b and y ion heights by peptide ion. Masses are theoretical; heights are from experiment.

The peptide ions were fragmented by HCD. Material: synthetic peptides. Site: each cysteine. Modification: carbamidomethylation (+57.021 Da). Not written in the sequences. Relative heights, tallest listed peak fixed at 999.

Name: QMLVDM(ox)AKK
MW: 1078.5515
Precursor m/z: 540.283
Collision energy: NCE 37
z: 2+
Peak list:
147.113 [619][y1] 260.106 [310][b2] 275.208 [430][y2] 304.657 [30][y5++] 346.245 [290][y3] 354.191 [120][y6++]
373.190 [180][b3] 410.733 [90][y7++] 467.230 [60][b8++] 476.254 [30][y8++] 493.280 [380][y4] 608.307 [999][y5]
707.376 [819][y6] 820.460 [569][y7] 951.500 [100][y8]
//

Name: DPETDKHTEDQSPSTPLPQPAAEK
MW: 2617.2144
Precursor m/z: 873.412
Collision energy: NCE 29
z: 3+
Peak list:
147.113 [50][y1] 213.087 [90][b2] 258.145 [60][y5++] 276.155 [50][y2] 342.130 [110][b3] 347.193 [80][y3]
370.701 [120][y7++] 418.230 [20][y4] 443.177 [60][b4] 475.769 [80][y9++] 515.282 [609][y5] 526.293 [60][y10++]
527.228 [60][b9++] 558.204 [70][b5] 584.741 [70][b10++] 618.335 [170][y12++] 643.341 [20][y6] 648.771 [70][b11++]
661.851 [40][y13++] 686.299 [20][b6] 692.287 [230][b12++] 740.394 [929][y7] 740.813 [60][b13++] 784.329 [40][b14++]
834.853 [100][b15++] 853.478 [80][y8] 883.379 [20][b16++] 924.406 [40][b8] 939.921 [60][b17++] 950.531 [999][y9]
966.969 [20][y18++] 1051.578 [140][y10] 1053.448 [70][b9] 1138.610 [130][y11] 1139.053 [20][y21++] 1168.475 [60][b10]
1203.575 [10][y22++] 1235.663 [390][y12] 1296.534 [60][b11] 1322.695 [80][y13] 1383.566 [170][b12] 1450.754 [10][y14]
1878.835 [10][b17]
//

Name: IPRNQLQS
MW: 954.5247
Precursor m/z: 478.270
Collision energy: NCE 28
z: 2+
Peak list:
106.050 [90][y1] 211.144 [60][b2] 234.108 [220][y2] 305.177 [460][b5++] 361.719 [150][b6++] 421.728 [200][y7++]
425.748 [340][b7++] 481.288 [130][b4] 609.347 [789][b5] 722.431 [999][b6] 745.395 [120][y6] 842.448 [559][y7]
850.489 [100][b7]
//

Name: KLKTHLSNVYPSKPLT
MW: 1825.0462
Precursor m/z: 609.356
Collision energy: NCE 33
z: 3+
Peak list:
120.066 [145][y1] 233.150 [91][y2] 242.186 [109][b2] 304.698 [36][b5++] 321.695 [491][y6++] 330.202 [945][y3]
361.240 [182][b6++] 370.281 [36][b3] 403.226 [109][y7++] 404.756 [127][b7++] 458.297 [200][y4] 461.777 [618][b8++]
511.311 [818][b9++] 545.329 [127][y5] 592.843 [236][b10++] 608.388 [91][b5] 642.382 [999][y6] 721.472 [73][b6]
748.933 [18][b13++] 792.941 [18][y14++] 805.445 [273][y7] 808.504 [36][b7] 849.483 [36][y15++] 904.514 [36][y8]
922.547 [73][b8] 1018.557 [18][y9] 1021.615 [109][b9] 1105.589 [18][y10] 1184.679 [55][b10]
//

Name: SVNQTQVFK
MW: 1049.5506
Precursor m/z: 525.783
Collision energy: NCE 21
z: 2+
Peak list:
147.113 [80][y1] 187.108 [440][b2] 294.181 [130][y2] 301.151 [110][b3] 393.250 [50][y3] 429.209 [60][b4]
432.732 [490][y7++] 482.267 [40][y8++] 521.308 [70][y4] 530.257 [20][b5] 622.356 [260][y5] 658.315 [10][b6]
750.414 [200][y6] 757.384 [40][b7] 864.457 [999][y7] 904.452 [30][b8]
//

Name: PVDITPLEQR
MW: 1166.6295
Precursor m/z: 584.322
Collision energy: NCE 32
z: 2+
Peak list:
175.119 [60][y1] 197.128 [380][b2] 303.178 [180][y2] 312.155 [859][b3] 321.682 [30][y5++] 425.239 [150][b4]
432.220 [20][y3] 526.287 [80][b5] 545.304 [20][y4] 642.357 [819][y5] 743.405 [549][y6] 856.489 [290][y7]
971.516 [999][y8] 1070.584 [210][y9]
//

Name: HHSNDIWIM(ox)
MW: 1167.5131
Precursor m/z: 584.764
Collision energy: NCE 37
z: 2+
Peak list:
166.053 [999][y1] 275.125 [500][b2] 279.137 [430][y2] 296.117 [70][b5++] 362.157 [40][b3] 445.699 [40][b7++]
465.217 [30][y3] 476.200 [30][b4] 591.227 [460][b5] 704.311 [569][b6] 890.390 [210][b7] 1003.474 [20][b8]
//